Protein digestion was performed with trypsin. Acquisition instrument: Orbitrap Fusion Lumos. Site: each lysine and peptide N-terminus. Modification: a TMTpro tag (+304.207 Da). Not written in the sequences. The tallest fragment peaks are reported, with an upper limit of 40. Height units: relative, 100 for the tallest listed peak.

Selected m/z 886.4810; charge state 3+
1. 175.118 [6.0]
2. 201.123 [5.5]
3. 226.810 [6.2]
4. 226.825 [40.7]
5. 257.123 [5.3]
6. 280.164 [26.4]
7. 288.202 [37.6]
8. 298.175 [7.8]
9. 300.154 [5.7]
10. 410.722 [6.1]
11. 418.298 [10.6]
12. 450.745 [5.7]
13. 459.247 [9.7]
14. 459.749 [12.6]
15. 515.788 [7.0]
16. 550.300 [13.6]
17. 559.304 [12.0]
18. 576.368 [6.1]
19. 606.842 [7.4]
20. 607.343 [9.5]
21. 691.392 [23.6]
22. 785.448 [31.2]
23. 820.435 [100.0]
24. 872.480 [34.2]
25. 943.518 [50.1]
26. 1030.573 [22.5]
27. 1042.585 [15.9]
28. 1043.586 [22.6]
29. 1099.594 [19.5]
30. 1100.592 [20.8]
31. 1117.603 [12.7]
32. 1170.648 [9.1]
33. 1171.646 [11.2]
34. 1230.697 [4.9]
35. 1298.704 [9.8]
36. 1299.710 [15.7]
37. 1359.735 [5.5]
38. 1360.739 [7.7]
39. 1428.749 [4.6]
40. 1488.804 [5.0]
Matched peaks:
  175.118 y1
  288.202 y2
  785.448 y7
  872.480 y8
  943.518 y9
  1042.585 y10
  1170.648 y11
  1298.704 y13
  418.298 b1
  576.368 b3
  691.392 b4
  820.435 b5
  1030.573 b7
  1117.603 b8
  1230.697 b9
  1359.735 b10
  1099.594 b8-18
  201.123 int. LS
  257.123 int. GAQ
  280.164 int. PLS-18
  298.175 int. PLS
  300.154 int. LEG
  1100.592 b8-18 isotope
  1171.646 y11 isotope
  1360.739 b10 isotope
Interpretation: LGTDEPLSLEGAQVASPALTDLR
Certainty: near certain
PTMs: only the fixed ones
Monoisotopic mass: 2656.4244 Da
Error: -1.2 ppm
Backbone bonds with an ion: 15 of 22
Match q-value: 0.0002
Neutral mass: 2656.421 Da
Stretches of unproven order: G2-T3, P6-L7, G11-A12, P17-D21